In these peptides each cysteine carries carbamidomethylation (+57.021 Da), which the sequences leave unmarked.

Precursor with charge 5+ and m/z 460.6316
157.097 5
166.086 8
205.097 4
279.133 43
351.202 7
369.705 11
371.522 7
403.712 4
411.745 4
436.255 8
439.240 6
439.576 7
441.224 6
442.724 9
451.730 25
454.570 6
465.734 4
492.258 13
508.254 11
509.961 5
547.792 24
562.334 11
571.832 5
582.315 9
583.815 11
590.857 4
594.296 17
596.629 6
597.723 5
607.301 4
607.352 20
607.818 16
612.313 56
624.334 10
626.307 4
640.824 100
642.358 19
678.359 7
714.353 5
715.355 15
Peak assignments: 205.097 y1, 371.522 b10+++, 441.224 y3, 442.724 b8++, 492.258 b9++, 594.296 y10++, 596.629 b16+++
Assignment: ACKRPAAEVEDAKTM(ox)IAVHW
Estimated confidence: moderate, 75%

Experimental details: Sample source (organism): Chlamydomonas reinhardtii. Experimental condition: run type: fraction series; strain: UTEX 90; material: whole-cell native extract; treatment: DSSO crosslinking (0.5 mM, 1 hour); extract: size exclusion chromatography fraction of native extract; fraction: SEC fraction 13. The proteins were cleaved with chymotrypsin. MS/MS on Orbitrap Fusion Lumos, fragmentation by CID.